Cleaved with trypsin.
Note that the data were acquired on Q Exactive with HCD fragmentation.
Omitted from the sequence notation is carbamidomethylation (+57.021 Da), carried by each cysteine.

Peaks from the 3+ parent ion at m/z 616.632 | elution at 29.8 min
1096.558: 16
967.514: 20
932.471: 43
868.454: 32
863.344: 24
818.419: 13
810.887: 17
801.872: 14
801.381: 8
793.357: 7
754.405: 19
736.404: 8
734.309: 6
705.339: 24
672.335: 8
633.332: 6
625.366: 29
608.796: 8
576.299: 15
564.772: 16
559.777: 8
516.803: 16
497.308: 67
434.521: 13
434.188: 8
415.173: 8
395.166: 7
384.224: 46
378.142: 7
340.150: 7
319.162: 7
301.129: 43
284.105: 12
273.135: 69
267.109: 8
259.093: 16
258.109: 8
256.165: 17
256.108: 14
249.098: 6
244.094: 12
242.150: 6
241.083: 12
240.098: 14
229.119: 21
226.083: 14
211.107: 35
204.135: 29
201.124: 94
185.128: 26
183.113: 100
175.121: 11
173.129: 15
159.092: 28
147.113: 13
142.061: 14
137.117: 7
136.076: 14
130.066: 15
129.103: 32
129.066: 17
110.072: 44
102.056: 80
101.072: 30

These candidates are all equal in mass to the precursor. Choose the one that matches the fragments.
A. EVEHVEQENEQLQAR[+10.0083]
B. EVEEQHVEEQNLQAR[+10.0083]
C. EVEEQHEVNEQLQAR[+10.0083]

C
Matched b and y ions stand at 8 for A, 7 for B and 10 for C.

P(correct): 99%
Matched peaks: Q immonium 101.07; a1 102.06; H immonium 110.07; y1 185.13; a2 201.12; b2-H2O 211.11; NE-H2O internal 226.08; b2 229.12; EQ-H2O internal 240.10; EE-H2O internal 241.08; QL internal 242.15; NE internal 244.09; HE-H2O internal 249.10; y2 256.17; EQ internal 258.11; EE internal 259.09; HE internal 267.11; b3-H2O 340.15; y3 384.22; EQH internal 395.17; y4 497.31; y10-NH3 2+ 608.80; y5 625.37; y11-H2O 2+ 672.34; b6-H2O 734.31; y6-H2O 736.40; y6 754.41; y13-H2O 2+ 801.38; y13-NH3 2+ 801.87; y7 868.45; y8 967.51; y9 1096.56